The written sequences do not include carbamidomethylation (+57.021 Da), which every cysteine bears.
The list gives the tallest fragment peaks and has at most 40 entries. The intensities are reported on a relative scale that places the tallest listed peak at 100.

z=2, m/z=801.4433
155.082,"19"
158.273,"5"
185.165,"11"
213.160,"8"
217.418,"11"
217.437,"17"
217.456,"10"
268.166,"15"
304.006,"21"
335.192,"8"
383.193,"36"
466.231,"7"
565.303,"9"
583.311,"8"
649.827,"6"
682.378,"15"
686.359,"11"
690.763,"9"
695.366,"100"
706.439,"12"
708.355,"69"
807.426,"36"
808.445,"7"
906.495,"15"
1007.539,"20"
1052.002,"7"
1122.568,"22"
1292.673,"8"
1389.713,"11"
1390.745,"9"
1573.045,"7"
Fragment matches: 335.192: y_3 +STK; 708.355: y_6 +PFE; 807.426: y_7 +V; 906.495: y_8 +V; 1007.539: y_9 +T; 1122.568: y_10 +D; 1292.673: y_12 +GL; 695.366: y_13^2+ +P; 213.160: b_2 +LV; 686.359: y_13-H2O^2+; 185.165: a_2; 155.082: int PG; 268.166: int PGL; 383.193: int PGLD; 583.311: int PGLDTV
Candidate: LVPGLDTVVPFESTK
Match confidence: very strong
PTMs: none | Precursor error: +0.5 ppm | Matched intensity: 70% | Bonds covered: 8 of 14 | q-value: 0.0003 | From protein: Propionyl-CoA carboxylase beta chain, mitochondrial (pccb, Q6NWC8) | Position in protein: 314-328

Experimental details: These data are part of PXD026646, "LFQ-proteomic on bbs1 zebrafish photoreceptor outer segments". Origin (species): Danio rerio. Protease for the digest: trypsin. Instrument = Q Exactive HF; fragmentation = HCD.